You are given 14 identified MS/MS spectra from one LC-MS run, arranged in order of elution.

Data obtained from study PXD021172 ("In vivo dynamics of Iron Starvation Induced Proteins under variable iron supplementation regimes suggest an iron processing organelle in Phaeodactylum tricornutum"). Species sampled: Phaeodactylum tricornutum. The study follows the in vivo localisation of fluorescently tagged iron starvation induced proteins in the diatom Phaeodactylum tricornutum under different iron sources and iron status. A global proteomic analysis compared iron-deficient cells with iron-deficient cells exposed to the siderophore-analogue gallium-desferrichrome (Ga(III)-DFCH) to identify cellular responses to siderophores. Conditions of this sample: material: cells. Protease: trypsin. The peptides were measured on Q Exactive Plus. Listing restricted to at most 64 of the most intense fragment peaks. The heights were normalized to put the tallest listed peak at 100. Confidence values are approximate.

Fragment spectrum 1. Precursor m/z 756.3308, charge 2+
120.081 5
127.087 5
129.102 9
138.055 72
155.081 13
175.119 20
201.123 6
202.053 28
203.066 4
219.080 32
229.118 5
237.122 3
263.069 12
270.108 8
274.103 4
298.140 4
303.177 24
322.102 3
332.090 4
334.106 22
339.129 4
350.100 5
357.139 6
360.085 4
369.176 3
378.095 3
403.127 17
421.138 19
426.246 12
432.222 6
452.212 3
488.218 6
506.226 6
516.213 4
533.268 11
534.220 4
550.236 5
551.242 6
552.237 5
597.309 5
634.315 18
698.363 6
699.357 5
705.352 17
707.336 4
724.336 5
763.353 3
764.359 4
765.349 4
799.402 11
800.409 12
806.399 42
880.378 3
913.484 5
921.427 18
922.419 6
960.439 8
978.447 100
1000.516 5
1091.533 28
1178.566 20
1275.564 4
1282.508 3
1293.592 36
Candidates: {"AM[+15.9949]DSLGDTATTEQR": "fairly high, 90%"}
Bonds covered: 12 of 13
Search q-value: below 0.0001
Annotation: 155.081 = b2-CH4SO, 175.119 = y1, 201.123 = int(SL), 203.066 = int(DS), 219.080 = b2, 263.069 = int(M[+15.9949]D), 270.108 = b3-CH4SO, 274.103 = int(GDT), 303.177 = y2, 332.090 = int(M[+15.9949]DS-H2O), 334.106 = b3, 350.100 = int(M[+15.9949]DS), 357.139 = b4-CH4SO, 403.127 = b4-H2O, 421.138 = b4, 432.222 = y3, 452.212 = y8-H2O^2, 506.226 = a5, 516.213 = b5-H2O, 533.268 = y4, 534.220 = b5, 634.315 = y5, 705.352 = y6, 724.336 = precursor-CH4SO^2, 806.399 = y7, 921.427 = y8, 960.439 = y9-H2O, 978.447 = y9, 1091.533 = y10, 1178.566 = y11, 1293.592 = y12

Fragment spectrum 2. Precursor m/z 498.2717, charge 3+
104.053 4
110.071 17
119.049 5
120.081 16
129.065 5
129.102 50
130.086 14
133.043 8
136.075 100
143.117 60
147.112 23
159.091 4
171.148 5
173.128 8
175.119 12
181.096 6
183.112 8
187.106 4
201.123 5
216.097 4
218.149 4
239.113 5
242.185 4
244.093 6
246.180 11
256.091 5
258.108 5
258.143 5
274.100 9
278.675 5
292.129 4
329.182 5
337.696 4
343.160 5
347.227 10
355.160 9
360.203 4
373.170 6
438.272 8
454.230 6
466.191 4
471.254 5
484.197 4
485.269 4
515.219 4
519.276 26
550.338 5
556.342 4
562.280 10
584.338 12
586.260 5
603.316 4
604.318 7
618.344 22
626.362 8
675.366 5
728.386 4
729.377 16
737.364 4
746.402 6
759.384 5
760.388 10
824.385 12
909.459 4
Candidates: {"IKENVYQVGDTVK": "high, 99%"}
Bonds covered: 9 of 12
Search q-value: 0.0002
Annotation: 129.102 = y1-H2O, 130.086 = y1-NH3, 136.075 = Y immonium, 147.112 = y1, 242.185 = b2, 246.180 = y2, 256.091 = int(GDT-H2O), 274.100 = int(GDT), 343.160 = int(ENV), 347.227 = y3, 373.170 = int(VGDT), 471.254 = int(KENV), 485.269 = b4, 519.276 = y5, 556.342 = a5, 584.338 = b5, 618.344 = y6, 728.386 = y7-H2O, 729.377 = y7-NH3, 746.402 = y7, 909.459 = y8

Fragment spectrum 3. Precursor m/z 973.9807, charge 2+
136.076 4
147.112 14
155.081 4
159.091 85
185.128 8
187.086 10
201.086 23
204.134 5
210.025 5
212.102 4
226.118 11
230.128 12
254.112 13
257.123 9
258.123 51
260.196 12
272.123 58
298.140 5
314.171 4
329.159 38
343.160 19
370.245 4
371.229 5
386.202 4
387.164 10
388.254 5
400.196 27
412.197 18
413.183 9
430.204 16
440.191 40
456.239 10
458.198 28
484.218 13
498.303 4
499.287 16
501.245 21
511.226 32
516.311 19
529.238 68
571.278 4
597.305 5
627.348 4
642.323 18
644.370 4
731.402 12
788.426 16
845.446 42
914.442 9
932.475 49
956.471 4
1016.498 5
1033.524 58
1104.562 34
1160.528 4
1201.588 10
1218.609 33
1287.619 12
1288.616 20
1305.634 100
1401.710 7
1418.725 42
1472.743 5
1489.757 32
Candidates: {"EAAWAISNATSGGSQQQIK": "high, 99%"}
Bonds covered: 17 of 18
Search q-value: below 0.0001
Annotation: 147.112 = y1, 159.091 = W immonium, 185.128 = int(AI), 201.086 = b2, 230.128 = int(AW-CO), 254.112 = b3-H2O, 257.123 = int(QQ), 258.123 = int(AW), 260.196 = y2, 272.123 = b3, 329.159 = int(AAW), 370.245 = y3-H2O, 371.229 = y3-NH3, 386.202 = int(AISN), 388.254 = y3, 400.196 = int(AAWA), 430.204 = a4, 440.191 = b4-H2O, 458.198 = b4, 498.303 = y4-H2O, 499.287 = y4-NH3, 501.245 = a5, 511.226 = b5-H2O, 516.311 = y4, 529.238 = b5, 627.348 = y5-NH3, 642.323 = b6, 644.370 = y5, 731.402 = y6, 788.426 = y7, 845.446 = y8, 914.442 = b9, 932.475 = y9, 1016.498 = y10-NH3, 1033.524 = y10, 1104.562 = y11, 1201.588 = y12-NH3, 1218.609 = y12, 1287.619 = y13-H2O, 1288.616 = y13-NH3, 1305.634 = y13, 1418.725 = y14, 1489.757 = y15

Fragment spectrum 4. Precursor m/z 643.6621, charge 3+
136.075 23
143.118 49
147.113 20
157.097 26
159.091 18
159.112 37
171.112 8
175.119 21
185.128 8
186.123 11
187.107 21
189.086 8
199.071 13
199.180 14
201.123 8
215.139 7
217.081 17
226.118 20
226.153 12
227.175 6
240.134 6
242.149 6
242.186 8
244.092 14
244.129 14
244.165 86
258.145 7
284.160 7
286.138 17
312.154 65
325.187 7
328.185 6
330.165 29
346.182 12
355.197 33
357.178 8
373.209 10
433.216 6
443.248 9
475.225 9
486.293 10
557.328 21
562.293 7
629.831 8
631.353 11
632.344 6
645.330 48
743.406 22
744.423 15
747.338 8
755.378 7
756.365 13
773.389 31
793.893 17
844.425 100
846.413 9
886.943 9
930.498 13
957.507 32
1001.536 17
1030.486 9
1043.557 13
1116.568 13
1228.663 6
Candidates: {"GVSVDQDGKSNVWAIEPK": "high, 99%"}
Bonds covered: 11 of 17
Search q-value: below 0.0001
Annotation: 147.113 = y1, 157.097 = b2, 159.091 = W immonium, 187.107 = y3^2, 226.118 = b3-H2O, 226.153 = y2-H2O, 244.129 = b3, 244.165 = y2, 325.187 = b4-H2O, 355.197 = y3-H2O, 373.209 = y3, 486.293 = y4, 557.328 = y5, 743.406 = y6, 793.893 = y14^2, 886.943 = y16^2, 1043.557 = y9, 1228.663 = y11
Likely also present: DTLIAQGIENGR [z=2] - 175.119 = y1, 217.081 = b2, 330.165 = b3, 346.182 = y3, 443.248 = b4, 475.225 = y4, 645.330 = y6, 773.389 = y7, 844.425 = y8, 957.507 = y9

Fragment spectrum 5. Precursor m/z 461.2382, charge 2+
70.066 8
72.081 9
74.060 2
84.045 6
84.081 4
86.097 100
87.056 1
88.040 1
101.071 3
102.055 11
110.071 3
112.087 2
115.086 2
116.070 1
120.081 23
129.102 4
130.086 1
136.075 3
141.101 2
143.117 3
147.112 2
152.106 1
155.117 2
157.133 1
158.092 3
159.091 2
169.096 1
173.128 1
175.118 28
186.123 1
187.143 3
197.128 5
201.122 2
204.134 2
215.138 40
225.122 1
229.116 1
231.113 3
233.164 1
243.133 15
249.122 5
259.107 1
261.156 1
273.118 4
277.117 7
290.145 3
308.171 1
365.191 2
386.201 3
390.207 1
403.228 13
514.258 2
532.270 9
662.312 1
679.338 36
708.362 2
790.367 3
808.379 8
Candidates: {"LEFELDR": "high, 99%"}
Bonds covered: 6 of 6
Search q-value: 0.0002
Annotation: 84.045 = E-H2O immonium, 86.097 = L/I immonium, 88.040 = D immonium, 102.055 = E immonium, 112.087 = R-NH3 immonium, 120.081 = F immonium, 158.092 = y1-NH3, 175.118 = y1, 201.122 = int(LD-CO), 215.138 = a2, 225.122 = b2-H2O, 229.116 = int(LD), 243.133 = b2, 249.122 = int(EF-CO), 259.107 = int(EF-H2O), 273.118 = y2-NH3, 277.117 = int(EF), 290.145 = y2, 386.201 = y3-NH3, 403.228 = y3, 514.258 = y4-H2O, 532.270 = y4, 662.312 = y5-NH3, 679.338 = y5, 790.367 = y6-H2O, 808.379 = y6

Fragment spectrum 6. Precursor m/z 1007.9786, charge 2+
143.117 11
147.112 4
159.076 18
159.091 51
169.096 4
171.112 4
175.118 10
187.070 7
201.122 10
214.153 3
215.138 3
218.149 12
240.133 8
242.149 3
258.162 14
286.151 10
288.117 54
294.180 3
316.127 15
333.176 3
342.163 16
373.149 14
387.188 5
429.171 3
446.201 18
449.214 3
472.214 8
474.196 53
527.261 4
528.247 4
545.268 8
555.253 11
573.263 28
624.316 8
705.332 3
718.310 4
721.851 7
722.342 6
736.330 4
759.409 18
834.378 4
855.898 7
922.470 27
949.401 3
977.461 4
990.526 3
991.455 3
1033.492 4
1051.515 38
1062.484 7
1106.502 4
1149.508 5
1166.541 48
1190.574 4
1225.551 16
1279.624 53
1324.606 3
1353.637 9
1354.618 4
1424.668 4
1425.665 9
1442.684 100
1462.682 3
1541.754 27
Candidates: {"TGEWVYLDEYGNRVDKA": "high, 99%"}
Bonds covered: 11 of 16
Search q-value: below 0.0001
Annotation: 159.076 = b2, 159.091 = W immonium, 187.070 = int(GE), 201.122 = y2-NH3, 218.149 = y2, 258.162 = int(WV-CO), 286.151 = int(WV), 288.117 = b3, 316.127 = int(EW), 333.176 = y3, 373.149 = int(GEW), 446.201 = a4, 449.214 = int(WVY), 472.214 = int(GEWV), 474.196 = b4, 545.268 = a5, 555.253 = b5-H2O, 573.263 = b5, 718.310 = b6-H2O, 721.851 = y12^2, 736.330 = b6, 759.409 = y7, 855.898 = y14-NH3^2, 922.470 = y8, 1033.492 = y9-H2O, 1051.515 = y9, 1149.508 = y10-NH3, 1166.541 = y10, 1279.624 = y11, 1424.668 = y12-H2O, 1425.665 = y12-NH3, 1442.684 = y12, 1541.754 = y13

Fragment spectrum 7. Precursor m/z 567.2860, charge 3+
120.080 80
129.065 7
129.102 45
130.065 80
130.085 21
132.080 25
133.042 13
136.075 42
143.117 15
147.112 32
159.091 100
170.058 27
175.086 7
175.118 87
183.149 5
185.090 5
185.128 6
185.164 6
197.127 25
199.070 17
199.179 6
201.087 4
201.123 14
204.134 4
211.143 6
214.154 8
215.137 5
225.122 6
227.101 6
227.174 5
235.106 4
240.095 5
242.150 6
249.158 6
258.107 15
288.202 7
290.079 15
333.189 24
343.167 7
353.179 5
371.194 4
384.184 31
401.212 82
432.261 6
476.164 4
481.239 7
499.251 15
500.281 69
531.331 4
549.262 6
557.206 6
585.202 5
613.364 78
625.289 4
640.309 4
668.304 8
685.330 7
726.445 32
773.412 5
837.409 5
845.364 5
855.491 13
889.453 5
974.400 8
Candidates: {"QIEQWC[+57.0215]ELLVPER": "high, 99%"}
Bonds covered: 10 of 12
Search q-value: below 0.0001
Annotation: 133.042 = C(cam) immonium, 159.091 = W immonium, 175.118 = y1, 197.127 = int(VP), 199.179 = int(LL-CO), 214.154 = a2, 225.122 = b2-NH3, 227.101 = int(PE), 227.174 = int(LL), 240.095 = int(EQ-H2O), 242.150 = b2, 258.107 = int(EQ), 290.079 = int(C[+57.0215]E), 353.179 = b3-H2O, 371.194 = b3, 384.184 = y3-NH3, 401.212 = y3, 481.239 = b4-H2O, 499.251 = b4, 500.281 = y4, 613.364 = y5, 668.304 = b5-NH3, 685.330 = b5, 726.445 = y6, 845.364 = b6, 855.491 = y7, 974.400 = b7

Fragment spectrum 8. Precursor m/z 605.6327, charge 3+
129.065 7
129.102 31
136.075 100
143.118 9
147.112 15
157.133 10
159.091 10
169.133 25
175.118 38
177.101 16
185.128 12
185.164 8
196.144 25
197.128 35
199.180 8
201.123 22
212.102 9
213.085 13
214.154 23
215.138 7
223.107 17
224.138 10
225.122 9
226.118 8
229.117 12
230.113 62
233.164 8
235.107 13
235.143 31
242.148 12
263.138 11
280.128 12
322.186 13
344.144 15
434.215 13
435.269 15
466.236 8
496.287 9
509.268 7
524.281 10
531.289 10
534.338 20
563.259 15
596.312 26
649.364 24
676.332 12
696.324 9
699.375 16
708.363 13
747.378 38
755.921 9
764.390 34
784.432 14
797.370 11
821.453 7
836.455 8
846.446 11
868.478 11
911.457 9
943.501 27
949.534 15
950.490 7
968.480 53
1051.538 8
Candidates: {"M[+15.9949]TAEFIYPVAIEAGMR": "fairly high, 90%"}
Bonds covered: 6 of 15
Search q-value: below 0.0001
Annotation: 136.075 = Y immonium, 175.118 = y1, 434.215 = y4, 563.259 = y5, 747.378 = y7, 846.446 = y8, 943.501 = y9

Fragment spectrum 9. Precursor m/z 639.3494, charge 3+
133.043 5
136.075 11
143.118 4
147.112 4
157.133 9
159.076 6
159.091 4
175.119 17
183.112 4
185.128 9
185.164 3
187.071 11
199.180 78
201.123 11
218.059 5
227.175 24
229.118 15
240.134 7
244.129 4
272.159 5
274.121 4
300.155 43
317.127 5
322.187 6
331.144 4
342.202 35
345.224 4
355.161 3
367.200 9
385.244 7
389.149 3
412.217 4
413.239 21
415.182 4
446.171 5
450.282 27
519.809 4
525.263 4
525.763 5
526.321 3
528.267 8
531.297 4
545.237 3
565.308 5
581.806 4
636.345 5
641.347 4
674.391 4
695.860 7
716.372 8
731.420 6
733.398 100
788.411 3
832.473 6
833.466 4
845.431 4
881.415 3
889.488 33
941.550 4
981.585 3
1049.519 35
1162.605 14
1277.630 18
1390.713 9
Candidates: {"LLDAILDLC[+57.0215]GVPADKFR": "high, 99%"}
Bonds covered: 15 of 16
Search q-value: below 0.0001
Annotation: 133.043 = C(cam) immonium, 157.133 = int(AI-CO), 159.076 = int(DA-CO), 175.119 = y1, 185.128 = int(AI), 187.071 = int(DA), 199.180 = a2, 201.123 = int(LD-CO), 218.059 = int(C[+57.0215]G), 227.175 = b2, 229.118 = int(LD), 244.129 = int(DK), 274.121 = int(LC[+57.0215]), 300.155 = int(LDA), 317.127 = int(C[+57.0215]GV), 322.187 = y2, 331.144 = int(LC[+57.0215]G), 342.202 = b3, 367.200 = y6^2, 385.244 = a4, 389.149 = int(DLC[+57.0215]), 412.217 = int(PADK), 413.239 = b4, 446.171 = int(DLC[+57.0215]G), 450.282 = y3, 525.263 = y9^2, 525.763 = y9^2 M+1, 526.321 = b5, 565.308 = y4, 581.806 = y10^2, 636.345 = y5, 695.860 = y12^2, 716.372 = y6-NH3, 733.398 = y6, 832.473 = y7, 845.431 = y15^2, 889.488 = y8, 1049.519 = y9, 1162.605 = y10, 1277.630 = y11, 1390.713 = y12

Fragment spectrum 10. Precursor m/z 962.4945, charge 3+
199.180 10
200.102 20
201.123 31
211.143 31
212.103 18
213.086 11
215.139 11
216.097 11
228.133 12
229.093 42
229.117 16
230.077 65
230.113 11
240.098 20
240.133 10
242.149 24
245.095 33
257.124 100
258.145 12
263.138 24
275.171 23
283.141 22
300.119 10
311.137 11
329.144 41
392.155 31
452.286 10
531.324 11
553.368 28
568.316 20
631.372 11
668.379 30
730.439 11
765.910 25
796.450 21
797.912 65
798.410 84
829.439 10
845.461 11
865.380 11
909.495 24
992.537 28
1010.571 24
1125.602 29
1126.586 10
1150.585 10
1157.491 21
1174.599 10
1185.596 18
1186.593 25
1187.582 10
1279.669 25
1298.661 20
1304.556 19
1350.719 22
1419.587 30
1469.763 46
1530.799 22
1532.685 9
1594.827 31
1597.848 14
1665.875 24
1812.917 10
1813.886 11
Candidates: {"ANAAPILQFFSQQGSTVDTLQHTGVVR": "fairly high, 90%"}
Bonds covered: 12 of 26
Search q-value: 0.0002
Annotation: 240.098 = b3-NH3, 240.133 = int(AAP), 257.124 = b3, 258.145 = int(TGV), 311.137 = b4-NH3, 452.286 = int(PILQ), 531.324 = y5, 668.379 = y6, 796.450 = y7, 909.495 = b9-NH3, 1010.571 = y9, 1125.602 = y10, 1174.599 = y21^2, 1279.669 = y23^2, 1350.719 = y25^2, 1469.763 = y14, 1597.848 = y15, 1812.917 = y17

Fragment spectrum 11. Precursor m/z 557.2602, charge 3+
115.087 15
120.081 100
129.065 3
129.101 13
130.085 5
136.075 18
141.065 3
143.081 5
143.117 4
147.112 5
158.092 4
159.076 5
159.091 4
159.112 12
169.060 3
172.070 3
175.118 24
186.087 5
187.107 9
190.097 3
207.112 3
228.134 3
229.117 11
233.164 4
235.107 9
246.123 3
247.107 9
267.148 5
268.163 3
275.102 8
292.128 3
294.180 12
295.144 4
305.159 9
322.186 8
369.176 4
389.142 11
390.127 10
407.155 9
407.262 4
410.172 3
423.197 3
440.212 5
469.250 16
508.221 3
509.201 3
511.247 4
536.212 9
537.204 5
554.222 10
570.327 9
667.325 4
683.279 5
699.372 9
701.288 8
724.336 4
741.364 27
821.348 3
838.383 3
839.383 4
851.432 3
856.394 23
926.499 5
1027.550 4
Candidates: {"QYDFFIDGQSFFR": "high, 99%"}
Bonds covered: 9 of 12
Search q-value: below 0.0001
Annotation: 120.081 = F immonium, 136.075 = Y immonium, 158.092 = y1-NH3, 175.118 = y1, 186.087 = int(GQ), 207.112 = int(SF-CO), 229.117 = int(ID), 235.107 = int(SF), 267.148 = int(FF-CO), 275.102 = b2-NH3, 292.128 = b2, 295.144 = int(FF), 305.159 = y2-NH3, 322.186 = y2, 389.142 = b3-H2O, 390.127 = b3-NH3, 407.155 = b3, 410.172 = int(DFF), 469.250 = y3, 536.212 = b4-H2O, 554.222 = b4, 683.279 = b5-H2O, 701.288 = b5, 724.336 = y6-NH3, 741.364 = y6, 838.383 = y7-H2O, 856.394 = y7
Likely also present: AASVEALTGGIEYLFK [z=3] - 143.081 = b2, 147.112 = y1, 294.180 = y2, 407.262 = y3, 570.327 = y4, 699.372 = y5, 926.499 = y8

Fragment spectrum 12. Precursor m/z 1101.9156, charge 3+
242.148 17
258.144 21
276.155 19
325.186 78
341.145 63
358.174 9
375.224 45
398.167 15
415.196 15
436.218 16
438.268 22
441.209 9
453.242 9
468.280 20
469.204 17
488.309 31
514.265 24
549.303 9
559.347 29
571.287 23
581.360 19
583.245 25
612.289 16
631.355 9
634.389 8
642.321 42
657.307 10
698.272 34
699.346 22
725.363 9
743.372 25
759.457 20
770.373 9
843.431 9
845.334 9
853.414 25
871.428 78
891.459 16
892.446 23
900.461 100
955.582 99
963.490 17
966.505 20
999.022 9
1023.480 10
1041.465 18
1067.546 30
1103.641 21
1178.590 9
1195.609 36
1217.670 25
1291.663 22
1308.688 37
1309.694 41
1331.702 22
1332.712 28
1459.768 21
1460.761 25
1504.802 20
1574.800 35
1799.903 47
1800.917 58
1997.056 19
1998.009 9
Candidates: {"TAGPPYGVQPVQIPVPQDGANDFPVSLAIVEK": "high, 99%"}
Bonds covered: 16 of 31
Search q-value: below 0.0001
Annotation: 242.148 = int(QI), 258.144 = y2-H2O, 276.155 = y2, 325.186 = int(VQP), 341.145 = int(PQD), 358.174 = int(PPY), 375.224 = y3, 398.167 = int(PQDG), 415.196 = int(GPPY), 438.268 = int(PVQI), 453.242 = int(QPVQ), 468.280 = int(PVSLA), 469.204 = int(PQDGA), 488.309 = y4, 514.265 = int(PPYGV), 559.347 = y5, 581.360 = int(PVSLAI), 583.245 = int(PQDGAN), 634.389 = int(PVQIPV), 642.321 = int(PPYGVQ), 725.363 = b8-H2O, 743.372 = b8, 759.457 = y7, 843.431 = y16-NH3^2, 853.414 = b9-H2O, 871.428 = b9, 891.459 = y17-H2O^2, 900.461 = y17^2, 955.582 = y9, 1067.546 = b11, 1178.590 = b12-NH3, 1195.609 = b12, 1217.670 = y11, 1291.663 = b13-NH3, 1308.688 = b13, 1309.694 = b13 M+1, 1331.702 = y12, 1332.712 = y12 M+1, 1459.768 = y14, 1460.761 = y14 M+1, 1504.802 = b15, 1574.800 = y15, 1799.903 = y17, 1800.917 = y17 M+1

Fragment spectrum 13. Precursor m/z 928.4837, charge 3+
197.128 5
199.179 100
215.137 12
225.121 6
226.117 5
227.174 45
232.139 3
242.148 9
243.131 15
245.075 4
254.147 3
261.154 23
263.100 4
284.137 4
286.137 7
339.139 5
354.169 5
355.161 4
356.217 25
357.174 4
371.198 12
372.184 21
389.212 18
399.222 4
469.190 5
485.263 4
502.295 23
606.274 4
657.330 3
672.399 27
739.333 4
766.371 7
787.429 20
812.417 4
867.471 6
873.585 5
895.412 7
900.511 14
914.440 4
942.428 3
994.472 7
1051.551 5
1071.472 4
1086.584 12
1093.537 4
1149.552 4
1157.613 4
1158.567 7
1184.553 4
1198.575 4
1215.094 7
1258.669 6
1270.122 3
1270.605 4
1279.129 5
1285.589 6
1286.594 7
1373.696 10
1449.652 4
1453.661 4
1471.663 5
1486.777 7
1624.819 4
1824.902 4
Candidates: {"LIELEDFVSNHIDTAWLDGIIQNK": "high, 99%"}
Bonds covered: 16 of 23
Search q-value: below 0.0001
Annotation: 199.179 = a2, 215.137 = int(IE-CO), 225.121 = int(IE-H2O), 227.174 = b2, 242.148 = int(IQ), 243.131 = int(IE), 245.075 = int(ED), 261.154 = y2, 263.100 = int(DF), 286.137 = int(LDG), 339.139 = int(SNH), 356.217 = b3, 371.198 = y3-H2O, 372.184 = y3-NH3, 389.212 = y3, 399.222 = int(LDGI), 485.263 = y4-NH3, 502.295 = y4, 672.399 = y6, 787.429 = y7, 812.417 = y14^2, 900.511 = y8, 1086.584 = y9, 1093.537 = y19^2, 1149.552 = y20-NH3^2, 1157.613 = y10, 1258.669 = y11, 1270.122 = y22-H2O^2, 1270.605 = y22-NH3^2, 1279.129 = y22^2, 1373.696 = y12, 1486.777 = y13, 1824.902 = y16

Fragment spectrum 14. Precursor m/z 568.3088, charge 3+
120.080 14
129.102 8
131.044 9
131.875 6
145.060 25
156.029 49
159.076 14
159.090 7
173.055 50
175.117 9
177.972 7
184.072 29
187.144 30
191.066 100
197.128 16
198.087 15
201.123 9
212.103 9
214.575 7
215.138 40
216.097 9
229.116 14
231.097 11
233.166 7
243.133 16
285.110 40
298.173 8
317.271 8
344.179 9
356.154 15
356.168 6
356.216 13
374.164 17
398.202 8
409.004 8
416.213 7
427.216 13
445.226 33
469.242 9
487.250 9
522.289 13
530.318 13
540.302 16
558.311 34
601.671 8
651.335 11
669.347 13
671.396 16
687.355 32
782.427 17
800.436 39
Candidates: {"ITTELIEIISGASALDG": "fairly high, 90%"}
Bonds covered: 6 of 16
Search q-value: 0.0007
Annotation: 145.060 = int(SG), 159.076 = int(AS), 173.055 = y2-H2O, 187.144 = a2, 191.066 = y2, 197.128 = b2-H2O, 198.087 = int(SGA-H2O), 201.123 = int(IS), 215.138 = b2, 216.097 = int(SGA), 229.116 = int(LD), 231.097 = int(TE), 243.133 = int(EL), 298.173 = b3-H2O, 344.179 = int(TEL), 356.216 = int(ELI), 427.216 = b4-H2O, 445.226 = b4, 530.318 = a5, 540.302 = b5-H2O, 558.311 = b5, 671.396 = b6, 782.427 = b7-H2O, 800.436 = b7